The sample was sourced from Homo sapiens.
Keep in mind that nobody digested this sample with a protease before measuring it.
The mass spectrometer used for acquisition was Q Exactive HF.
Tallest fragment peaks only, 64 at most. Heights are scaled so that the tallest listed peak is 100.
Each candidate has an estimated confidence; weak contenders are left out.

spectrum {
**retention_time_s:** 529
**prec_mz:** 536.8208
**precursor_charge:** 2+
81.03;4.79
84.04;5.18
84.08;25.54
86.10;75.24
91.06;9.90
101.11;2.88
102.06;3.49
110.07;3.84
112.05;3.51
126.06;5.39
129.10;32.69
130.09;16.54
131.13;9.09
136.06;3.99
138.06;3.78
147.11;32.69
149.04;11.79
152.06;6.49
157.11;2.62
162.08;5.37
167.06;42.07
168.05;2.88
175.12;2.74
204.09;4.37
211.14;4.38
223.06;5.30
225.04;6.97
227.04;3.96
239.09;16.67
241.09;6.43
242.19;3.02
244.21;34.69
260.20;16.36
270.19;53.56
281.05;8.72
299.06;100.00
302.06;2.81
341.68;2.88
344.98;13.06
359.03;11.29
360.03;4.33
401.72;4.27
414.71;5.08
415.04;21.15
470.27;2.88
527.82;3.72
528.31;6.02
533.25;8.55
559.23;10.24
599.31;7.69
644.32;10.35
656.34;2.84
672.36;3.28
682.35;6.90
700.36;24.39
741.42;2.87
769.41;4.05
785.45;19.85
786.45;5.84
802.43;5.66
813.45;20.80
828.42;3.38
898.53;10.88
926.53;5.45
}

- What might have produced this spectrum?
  {"RIAEETILK": "confident, 99%"}

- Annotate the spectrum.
  86.10 [Imm-L/I], 270.19 [b2], 129.10 [y1-H2O], 147.11 [y1], 84.08 [Imm-K-NH3], 700.36 [b6], 813.45 [b7], 785.45 [a7], 130.09 [y1-NH3], 260.20 [y2], 898.53 [a8], 599.31 [b5], 682.35 [b6-H2O], 528.31 [prec-NH3++], 926.53 [b8], 84.04 [Imm-E-H2O], 527.82 [prec-H2O++], 102.06 [Imm-E], 672.36 [a6], 242.19 [a2], 341.68 [b6-H2O++], 470.27 [b4], 101.11 [Imm-K]

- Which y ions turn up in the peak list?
  y1 and y2.

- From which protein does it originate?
  Protein FAM50B (FAM50B, Q9Y247), residues 34 to 42.

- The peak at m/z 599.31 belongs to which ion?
  m/z 599.31, ion b5, the first 5 residues (RIAEE), charge 1+.

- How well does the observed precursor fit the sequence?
  Compared with the calculated m/z (536.8217), the error amounts to -1.6 ppm.